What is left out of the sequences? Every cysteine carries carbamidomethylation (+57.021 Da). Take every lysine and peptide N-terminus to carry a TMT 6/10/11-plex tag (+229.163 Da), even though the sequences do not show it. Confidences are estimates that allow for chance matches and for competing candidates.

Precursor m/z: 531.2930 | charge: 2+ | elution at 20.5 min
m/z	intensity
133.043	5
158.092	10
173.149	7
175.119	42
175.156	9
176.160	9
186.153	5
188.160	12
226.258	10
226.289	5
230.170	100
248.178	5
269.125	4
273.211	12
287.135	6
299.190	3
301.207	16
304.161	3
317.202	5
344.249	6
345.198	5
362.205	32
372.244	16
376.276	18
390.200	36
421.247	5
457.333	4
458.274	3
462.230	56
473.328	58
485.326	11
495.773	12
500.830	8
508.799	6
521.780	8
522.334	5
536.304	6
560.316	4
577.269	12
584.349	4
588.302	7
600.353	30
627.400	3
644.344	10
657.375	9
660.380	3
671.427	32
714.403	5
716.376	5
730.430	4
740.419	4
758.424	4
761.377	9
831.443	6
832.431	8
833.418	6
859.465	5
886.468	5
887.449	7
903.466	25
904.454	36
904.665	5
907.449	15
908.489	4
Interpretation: AALDGTER
Confidence: high, 99%
Alternatives: none found
Calculated mass: 1060.5716 Da
Mass error: -0.1 ppm
Share of listed intensity explained: 41%
Measured neutral mass: 1060.571 Da
Order not fixed by the main ion series: none
Ions assigned:
y1-NH3	158.092
y1	175.119
whole tag	230.170
a1	273.211
y2-NH3	287.135
b1	301.207
y2	304.161
a2	344.249
b2	372.244
a3	457.333
y4	462.230
b3	485.326
b4	600.353
b5	657.375
a6	730.430
b6-H2O	740.419
b6	758.424
y7	761.377

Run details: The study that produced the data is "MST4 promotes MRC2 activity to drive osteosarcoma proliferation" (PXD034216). Sampled organism(s): Homo sapiens. Sample conditions: strain: SaOS-2; material: osteosarcoma cells; tmt mix: MST4 overexpression and empty vector control, three replicates each. Enzymatic digestion was performed using trypsin. Fragment spectra were generated by HCD and measured on Orbitrap Fusion.